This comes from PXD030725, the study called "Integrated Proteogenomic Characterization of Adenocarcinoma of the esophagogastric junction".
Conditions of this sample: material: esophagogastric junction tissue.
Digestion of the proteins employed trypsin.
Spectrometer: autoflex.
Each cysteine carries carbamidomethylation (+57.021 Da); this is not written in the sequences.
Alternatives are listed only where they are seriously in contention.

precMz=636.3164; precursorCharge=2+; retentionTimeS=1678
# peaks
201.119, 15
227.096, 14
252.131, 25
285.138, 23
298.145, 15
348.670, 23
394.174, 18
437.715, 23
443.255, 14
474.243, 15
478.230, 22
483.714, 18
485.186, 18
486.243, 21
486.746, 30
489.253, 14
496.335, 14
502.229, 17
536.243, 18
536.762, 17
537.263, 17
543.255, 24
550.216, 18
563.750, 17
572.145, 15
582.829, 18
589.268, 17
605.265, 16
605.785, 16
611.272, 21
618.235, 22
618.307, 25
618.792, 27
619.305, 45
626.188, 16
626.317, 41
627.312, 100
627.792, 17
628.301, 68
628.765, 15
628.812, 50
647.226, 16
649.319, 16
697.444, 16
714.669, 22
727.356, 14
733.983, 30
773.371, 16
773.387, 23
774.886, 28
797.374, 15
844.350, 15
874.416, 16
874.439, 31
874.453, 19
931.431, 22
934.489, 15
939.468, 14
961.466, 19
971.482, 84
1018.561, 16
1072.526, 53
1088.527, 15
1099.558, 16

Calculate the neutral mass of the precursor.
It comes to 1270.618 Da, via (m/z − 1.00728) × 2.

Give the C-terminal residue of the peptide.
Arginine, written R.

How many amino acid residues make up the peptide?
The peptide has 10 residues.

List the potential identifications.
QATPTFHQWR
Est. probability: 0.99

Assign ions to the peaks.
437.715 y6²⁺; 486.243 y7²⁺; 489.253 y3; 536.762 y8²⁺; 537.263 y8²⁺ M+1; 626.317 y4; 627.312 precursor-H2O²⁺; 627.792 precursor-NH3²⁺; 628.301 b6-H2O; 773.387 y5; 797.374 int PTFHQW; 874.439 y6; 971.482 y7; 1072.526 y8